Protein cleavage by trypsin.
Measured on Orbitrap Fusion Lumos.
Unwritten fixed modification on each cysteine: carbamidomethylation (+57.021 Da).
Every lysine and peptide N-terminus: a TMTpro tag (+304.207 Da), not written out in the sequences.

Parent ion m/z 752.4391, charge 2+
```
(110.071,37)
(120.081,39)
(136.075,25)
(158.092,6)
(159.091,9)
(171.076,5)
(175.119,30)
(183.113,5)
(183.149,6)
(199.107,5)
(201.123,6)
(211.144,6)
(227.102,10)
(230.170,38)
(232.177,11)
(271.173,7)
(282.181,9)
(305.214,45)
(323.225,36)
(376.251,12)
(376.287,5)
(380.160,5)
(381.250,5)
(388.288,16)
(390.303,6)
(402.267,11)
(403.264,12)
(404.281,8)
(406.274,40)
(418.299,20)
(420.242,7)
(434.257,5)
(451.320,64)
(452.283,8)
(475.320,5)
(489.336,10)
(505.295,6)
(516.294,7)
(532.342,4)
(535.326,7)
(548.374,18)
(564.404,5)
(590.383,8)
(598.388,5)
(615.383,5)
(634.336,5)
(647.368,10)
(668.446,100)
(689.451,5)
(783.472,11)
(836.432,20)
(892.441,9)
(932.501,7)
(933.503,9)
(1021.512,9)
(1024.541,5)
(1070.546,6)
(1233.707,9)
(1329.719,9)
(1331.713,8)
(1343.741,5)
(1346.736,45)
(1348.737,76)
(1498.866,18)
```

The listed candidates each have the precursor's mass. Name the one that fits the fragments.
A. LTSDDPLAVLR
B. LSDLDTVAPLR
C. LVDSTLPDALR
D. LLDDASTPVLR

A fits best. Matching the b and y ions to the spectrum gives 5 for A, 2 for B, 2 for C and 2 for D.

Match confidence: 99%
Explained peaks: 158.092 [y1-NH3], 175.119 [y1], 271.173 [y2-NH3], 282.181 [PLA internal], 305.214 [tag ion], 381.250 [PLAV internal], 390.303 [a1], 418.299 [b1], 668.446 [y6], 783.472 [y7], 836.432 [b5]